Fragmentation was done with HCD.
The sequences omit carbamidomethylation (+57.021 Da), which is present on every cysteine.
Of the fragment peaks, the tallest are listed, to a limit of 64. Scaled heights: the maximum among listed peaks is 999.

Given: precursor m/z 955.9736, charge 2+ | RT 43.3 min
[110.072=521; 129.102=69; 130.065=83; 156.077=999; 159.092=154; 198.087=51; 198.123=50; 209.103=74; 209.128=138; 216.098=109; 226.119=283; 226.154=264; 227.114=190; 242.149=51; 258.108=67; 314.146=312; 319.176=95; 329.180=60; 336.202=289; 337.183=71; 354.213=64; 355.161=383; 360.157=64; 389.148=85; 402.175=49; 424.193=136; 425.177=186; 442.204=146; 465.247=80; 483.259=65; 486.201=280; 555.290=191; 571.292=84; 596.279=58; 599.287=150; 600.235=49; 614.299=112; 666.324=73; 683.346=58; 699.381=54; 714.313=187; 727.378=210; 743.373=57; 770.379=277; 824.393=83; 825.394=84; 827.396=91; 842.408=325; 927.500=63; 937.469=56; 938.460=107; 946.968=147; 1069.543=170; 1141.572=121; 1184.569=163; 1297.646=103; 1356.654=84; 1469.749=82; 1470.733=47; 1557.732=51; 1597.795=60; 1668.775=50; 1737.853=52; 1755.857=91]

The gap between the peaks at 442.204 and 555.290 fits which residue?
The observed gap, 113.086, agrees with the residue mass of leucine or isoleucine (L/I), 113.084.

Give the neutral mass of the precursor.
1909.933 Da, the result of (m/z minus 1.00728) times 2.

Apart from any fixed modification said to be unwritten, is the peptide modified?
No modification to report.

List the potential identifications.
KPQEMIDIWSQLQSAH
Probability correct: 99%

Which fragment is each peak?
{"immonium H": 110.072, "y1": 156.077, "immonium W": 159.092, "internal SQ-H2O": 198.087, "internal PQ-CO": 198.123, "y2-H2O": 209.103, "b2-NH3": 209.128, "internal SQ": 216.098, "internal PQ": 226.119, "b2": 226.154, "y2": 227.114, "internal QL": 242.149, "internal QE": 258.108, "y3": 314.146, "internal SQL": 329.180, "b3-H2O": 336.202, "b3-NH3": 337.183, "b3": 354.213, "internal PQE": 355.161, "internal MID": 360.157, "internal QEM": 389.148, "internal WSQ": 402.175, "y4-H2O": 424.193, "y4-NH3": 425.177, "y4": 442.204, "b4-H2O": 465.247, "b4": 483.259, "internal PQEM": 486.201, "y5": 555.290, "b9++": 571.292, "b5-H2O": 596.279, "internal PQEMI": 599.287, "b5": 614.299, "y6-NH3": 666.324, "y6": 683.346, "a6": 699.381, "internal PQEMID": 714.313, "b6": 727.378, "y7": 770.379, "b7-H2O": 824.393, "b7-H2O iso1": 825.394, "b7": 842.408, "b8-H2O": 937.469, "b8-NH3": 938.460, "precursor-H2O++": 946.968, "y9": 1069.543, "b9": 1141.572, "y10": 1184.569, "y11": 1297.646, "b11": 1356.654, "b12": 1469.749, "y13": 1557.732, "b13": 1597.795, "y14-NH3": 1668.775, "b15-H2O": 1737.853, "b15": 1755.857}

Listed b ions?
b2, b3, b4, b5, b6, b7, b9, b11, b12, b13 and b15.

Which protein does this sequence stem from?
N-acetyllactosaminide beta-1,3-N-acetylglucosaminyltransferase 2 (B3GNT2, Q9NY97), residues 379 to 394.

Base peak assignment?
m/z 156.077 corresponds to y1, i.e. the last residue (H), charge 1+.

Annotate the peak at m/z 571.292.
m/z 571.292: b9++, the first 9 residues (KPQEMIDIW), charge 2+.